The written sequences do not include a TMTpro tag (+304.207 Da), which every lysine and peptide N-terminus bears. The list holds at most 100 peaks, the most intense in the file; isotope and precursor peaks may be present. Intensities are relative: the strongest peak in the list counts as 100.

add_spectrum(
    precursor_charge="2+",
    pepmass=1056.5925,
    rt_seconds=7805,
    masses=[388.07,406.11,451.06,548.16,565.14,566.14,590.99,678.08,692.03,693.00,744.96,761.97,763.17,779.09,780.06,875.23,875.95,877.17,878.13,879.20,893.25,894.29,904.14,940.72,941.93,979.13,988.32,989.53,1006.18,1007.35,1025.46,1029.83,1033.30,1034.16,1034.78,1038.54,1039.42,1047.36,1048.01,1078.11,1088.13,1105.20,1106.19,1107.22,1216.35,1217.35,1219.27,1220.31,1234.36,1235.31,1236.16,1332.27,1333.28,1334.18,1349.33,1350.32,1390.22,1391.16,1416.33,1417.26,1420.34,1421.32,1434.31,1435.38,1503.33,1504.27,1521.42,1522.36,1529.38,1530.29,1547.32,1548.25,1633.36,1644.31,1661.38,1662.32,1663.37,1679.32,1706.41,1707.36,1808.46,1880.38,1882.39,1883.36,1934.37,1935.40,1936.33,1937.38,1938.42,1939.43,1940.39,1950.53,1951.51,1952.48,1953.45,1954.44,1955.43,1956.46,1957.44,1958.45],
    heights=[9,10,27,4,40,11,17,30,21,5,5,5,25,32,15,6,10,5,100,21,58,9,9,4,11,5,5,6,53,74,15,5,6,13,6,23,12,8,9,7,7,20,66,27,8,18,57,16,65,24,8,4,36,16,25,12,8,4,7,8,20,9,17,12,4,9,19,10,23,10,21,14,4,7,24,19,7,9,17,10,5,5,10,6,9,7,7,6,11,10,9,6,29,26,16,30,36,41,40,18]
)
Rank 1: TGQTADEVLNTLNK
Chance of being right: 99%
PTMs: only the fixed ones | Molecular formula: C78[13C]14H156N20[15N]4O31 | Calculated mass: 2111.1719 Da | Precursor error: -0.7 ppm | Matched intensity: 66% | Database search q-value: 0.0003
Peak annotations:
ion	m/z
b1	406.11
y1	451.06
y2-NH3	548.16
y2	565.14
y2 13C	566.14
b3	590.99
y3	678.08
b4	692.03
b4 13C	693.00
b5-H2O	744.96
y4-NH3	761.97
b5	763.17
y4	779.09
y4 13C	780.06
y5-H2O	875.23
b6	878.13
b6 13C	879.20
y5	893.25
y5 13C	894.29
a7	979.13
y6-H2O	988.32
y6	1006.18
b7	1007.35
prec-H2O²⁺	1047.36
b8-H2O	1088.13
y7	1105.20
b8	1106.19
b8 13C	1107.22
y8-H2O	1216.35
y8-NH3	1217.35
b9	1219.27
b9 13C	1220.31
y8	1234.36
y8 13C	1235.31
y9-NH3	1332.27
b10	1333.28
b10 13C	1334.18
y9	1349.33
y9 13C	1350.32
b11-H2O	1416.33
b11-NH3	1417.26
y10	1420.34
y10 13C	1421.32
b11	1434.31
b11 13C	1435.38
y11	1521.42
y11 13C	1522.36
b12-H2O	1529.38
b12-H2O 13C	1530.29
b13	1661.38
b13 13C	1662.32

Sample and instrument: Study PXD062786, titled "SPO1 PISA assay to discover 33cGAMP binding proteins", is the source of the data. Sample origin: Bacillus phage SPO1. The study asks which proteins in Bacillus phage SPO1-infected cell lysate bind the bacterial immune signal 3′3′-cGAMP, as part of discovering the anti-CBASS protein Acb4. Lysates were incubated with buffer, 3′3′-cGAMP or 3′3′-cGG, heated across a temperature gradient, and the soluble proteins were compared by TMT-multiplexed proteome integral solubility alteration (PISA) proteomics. Sample details: material: phage-infected cell lysate; extract: soluble protein after heat treatment (PISA); multiplexed conditions: buffer control, 3′3′-cGAMP 200 µM, 3′3′-cGG 200 µM; heat gradient 48–58 °C. Enzymatic digestion was performed using trypsin. Instrument used: Orbitrap Eclipse. Fragmentation used: CID. MS2 resolution: low (0.5 m/z tolerance).